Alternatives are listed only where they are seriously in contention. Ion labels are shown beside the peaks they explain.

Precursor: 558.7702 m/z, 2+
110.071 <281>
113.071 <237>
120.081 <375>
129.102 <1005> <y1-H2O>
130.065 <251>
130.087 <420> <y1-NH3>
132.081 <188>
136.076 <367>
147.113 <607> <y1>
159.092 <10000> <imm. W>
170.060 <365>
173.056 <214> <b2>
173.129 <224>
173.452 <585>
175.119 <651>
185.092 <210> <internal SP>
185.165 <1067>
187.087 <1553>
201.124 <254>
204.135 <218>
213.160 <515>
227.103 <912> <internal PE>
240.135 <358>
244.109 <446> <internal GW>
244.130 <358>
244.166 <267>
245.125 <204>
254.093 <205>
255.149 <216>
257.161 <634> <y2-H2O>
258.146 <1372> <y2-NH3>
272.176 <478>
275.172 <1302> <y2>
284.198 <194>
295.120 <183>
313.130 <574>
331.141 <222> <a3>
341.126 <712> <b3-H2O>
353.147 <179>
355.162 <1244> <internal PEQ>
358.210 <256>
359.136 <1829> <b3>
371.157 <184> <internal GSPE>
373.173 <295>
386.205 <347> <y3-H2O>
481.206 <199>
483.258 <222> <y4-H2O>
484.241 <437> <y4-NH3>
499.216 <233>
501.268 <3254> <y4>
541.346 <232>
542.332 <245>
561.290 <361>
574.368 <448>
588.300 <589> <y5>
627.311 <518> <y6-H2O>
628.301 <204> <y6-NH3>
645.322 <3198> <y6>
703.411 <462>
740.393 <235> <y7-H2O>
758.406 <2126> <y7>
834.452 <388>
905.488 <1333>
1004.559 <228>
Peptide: DGWIGSPEQK
Confidence in the match: 99%
Not ruled out: -
Modified residues: none | Chemical formula: C49H73N13O17 | Calculated monoisotopic mass: 1115.5247 Da | Precursor error: +1.0 ppm | Explained intensity: 68% | Cleavages seen: 7 of 9 | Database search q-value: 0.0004 | Measured neutral mass: 1115.526 Da

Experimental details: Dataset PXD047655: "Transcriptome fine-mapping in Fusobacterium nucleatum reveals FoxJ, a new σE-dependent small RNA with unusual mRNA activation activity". Species: Fusobacterium nucleatum subsp. nucleatum ATCC 23726. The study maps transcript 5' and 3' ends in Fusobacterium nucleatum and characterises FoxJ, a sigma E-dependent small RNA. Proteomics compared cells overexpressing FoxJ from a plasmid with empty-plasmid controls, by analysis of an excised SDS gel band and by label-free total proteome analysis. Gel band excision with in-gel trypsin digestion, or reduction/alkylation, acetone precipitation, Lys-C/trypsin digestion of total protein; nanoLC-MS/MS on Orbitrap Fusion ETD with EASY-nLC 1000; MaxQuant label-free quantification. Conditions of this sample: strain: ATCC 23726; material: cells; genome: NZ_CP028109.1. Digestion enzyme: trypsin. Fragment spectra were generated by HCD and measured on Orbitrap Fusion.